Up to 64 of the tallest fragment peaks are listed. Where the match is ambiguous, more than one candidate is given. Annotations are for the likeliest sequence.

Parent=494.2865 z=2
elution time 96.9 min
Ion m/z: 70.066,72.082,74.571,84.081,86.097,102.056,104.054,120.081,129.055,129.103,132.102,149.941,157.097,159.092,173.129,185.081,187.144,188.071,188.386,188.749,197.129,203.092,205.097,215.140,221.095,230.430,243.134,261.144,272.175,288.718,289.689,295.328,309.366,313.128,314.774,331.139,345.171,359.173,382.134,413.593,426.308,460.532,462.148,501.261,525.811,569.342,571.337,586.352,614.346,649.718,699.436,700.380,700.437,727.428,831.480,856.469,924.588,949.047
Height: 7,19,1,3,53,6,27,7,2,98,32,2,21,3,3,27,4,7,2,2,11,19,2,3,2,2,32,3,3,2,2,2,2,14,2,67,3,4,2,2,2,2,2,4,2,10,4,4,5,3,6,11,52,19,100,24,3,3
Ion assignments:
ion	m/z
y1 +L	132.102
y2 +E	261.144
y6	700.437
y7 +M	831.480
b2 +GV	157.097
b5 +MGR	501.261
b6 +I	614.346
b7 +L	727.428
b8 +E	856.469
y2-H2O	243.134
a2	129.103
a6	586.352
a7	699.436
internal-MGR	345.171
V immonium	72.082
L/I immonium	86.097
E immonium	102.056
M immonium	104.054
What it could be: {"GVMGRILEL": "99%"}
Elemental formula: C43H78N12O12S; Calculated monoisotopic mass: 986.5583 Da; Mass error: +0.2 ppm; Bonds covered: 6 of 8; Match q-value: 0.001; Protein match: Dynein regulatory complex protein 11 (IQCA1, Q86XH1); Taxon: Homo sapiens; Measured neutral mass: 986.558 Da; Stretches of unproven order: G1-V2, G4-R5

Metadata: Sample origin: Homo sapiens. Sample conditions: material: ovarian tumor tissue; clinical group: high-grade serous ovarian carcinoma; extract: MHC class I immunoprecipitated peptides (W6/32). A protease was not used on the sample before the peptides were measured. What were the spectra measured on? Q Exactive HF.